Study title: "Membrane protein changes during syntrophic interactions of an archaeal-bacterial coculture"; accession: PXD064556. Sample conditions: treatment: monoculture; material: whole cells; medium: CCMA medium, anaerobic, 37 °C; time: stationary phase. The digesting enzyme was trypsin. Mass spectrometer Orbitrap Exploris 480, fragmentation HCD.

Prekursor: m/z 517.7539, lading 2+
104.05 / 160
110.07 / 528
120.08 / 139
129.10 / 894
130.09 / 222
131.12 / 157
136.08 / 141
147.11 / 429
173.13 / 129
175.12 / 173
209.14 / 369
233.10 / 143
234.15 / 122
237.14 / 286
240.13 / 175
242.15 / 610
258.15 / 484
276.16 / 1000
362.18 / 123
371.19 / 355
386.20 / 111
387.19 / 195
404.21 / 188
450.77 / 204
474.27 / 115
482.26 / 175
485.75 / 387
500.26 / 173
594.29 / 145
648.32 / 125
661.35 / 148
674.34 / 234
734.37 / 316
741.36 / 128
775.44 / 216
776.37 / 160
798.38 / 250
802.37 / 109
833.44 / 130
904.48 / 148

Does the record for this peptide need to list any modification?
Yep: oxidation on M7.

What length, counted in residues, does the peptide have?
Residue count: 8.

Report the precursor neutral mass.
1033.493 Da, i.e. (m/z − 1.00728) × 2.

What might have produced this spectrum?
HVVEEFM(ox)K, 99%

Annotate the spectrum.
104.05 (imm. M) | 110.07 (imm. H) | 120.08 (imm. F) | 129.10 (y1-H2O) | 130.09 (y1-NH3) | 147.11 (y1) | 209.14 (a2) | 237.14 (b2) | 362.18 (b6-H2O²⁺) | 485.75 (precursor-CH4SO²⁺) | 594.29 (b5) | 734.37 (y6-CH4SO) | 741.36 (b6) | 798.38 (y6)

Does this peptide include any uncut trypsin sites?
Missed cleavages: none.